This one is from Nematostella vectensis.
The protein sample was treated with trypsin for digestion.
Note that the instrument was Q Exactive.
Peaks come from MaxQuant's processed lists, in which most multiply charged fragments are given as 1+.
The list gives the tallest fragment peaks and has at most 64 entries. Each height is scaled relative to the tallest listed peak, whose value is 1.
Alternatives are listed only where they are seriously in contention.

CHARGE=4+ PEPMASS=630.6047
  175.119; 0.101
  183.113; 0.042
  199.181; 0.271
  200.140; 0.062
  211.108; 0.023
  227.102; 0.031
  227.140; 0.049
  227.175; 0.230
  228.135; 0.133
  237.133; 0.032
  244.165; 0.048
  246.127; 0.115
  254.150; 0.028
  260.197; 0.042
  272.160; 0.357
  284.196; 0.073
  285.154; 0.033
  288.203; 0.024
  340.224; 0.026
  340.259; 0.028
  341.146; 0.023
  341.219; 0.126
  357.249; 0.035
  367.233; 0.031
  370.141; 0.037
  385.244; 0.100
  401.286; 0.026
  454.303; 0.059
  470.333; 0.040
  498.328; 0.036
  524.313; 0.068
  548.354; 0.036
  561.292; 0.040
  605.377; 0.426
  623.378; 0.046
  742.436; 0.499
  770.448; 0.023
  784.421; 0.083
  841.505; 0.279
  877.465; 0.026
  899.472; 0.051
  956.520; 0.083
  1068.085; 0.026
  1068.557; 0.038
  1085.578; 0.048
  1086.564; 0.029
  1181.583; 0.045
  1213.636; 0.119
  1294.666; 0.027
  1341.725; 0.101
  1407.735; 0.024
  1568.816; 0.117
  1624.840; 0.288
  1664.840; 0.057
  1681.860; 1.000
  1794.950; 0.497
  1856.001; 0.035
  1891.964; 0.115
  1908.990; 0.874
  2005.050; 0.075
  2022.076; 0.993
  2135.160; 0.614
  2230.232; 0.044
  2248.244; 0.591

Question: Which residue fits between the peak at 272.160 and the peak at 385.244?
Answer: The step is 113.084; leucine or isoleucine (L/I) has residue mass 113.084 and matches it.

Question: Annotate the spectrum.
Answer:
y1 175.119
y2 288.203
y3 401.286
y4 548.354
y5 605.377
y6 742.436
y7 841.505
y9 1085.578
y10 1213.636
y11 1341.725
y13(2+) 784.421
y14 1624.840
y15 1681.860
y15(3+) 561.292
y16 1794.950
y17 1908.990
y18 2022.076
y19 2135.160
y19(2+) 1068.085
y20 2248.244
b3 272.160
b4 385.244
b5 498.328
y15-NH3 1664.840
y17-NH3 1891.964
y18-NH3 2005.050
y20-H2O 2230.232
b3-H2O 254.150
b4-H2O 367.233
a3 244.165
a4 357.249
a5 470.333
int. IL-CO 199.181
int. LN-CO 200.140
int. PE 227.102
int. IL 227.175
int. LN 228.135
int. VH 237.133
int. GIL 284.196
int. NLG 285.154
int. ILL 340.259
int. GGPE 341.146
int. LLN 341.219
int. LLLN 454.303

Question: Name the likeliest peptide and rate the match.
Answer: TGILLLNLGGPEKQEDVHGFLLR (confident)

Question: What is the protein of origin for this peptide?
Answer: Ferrochelatase (NEMVEDRAFT_v1g186132, A7S629), residues 53 to 75 (not unique: other genes encoding it, 1).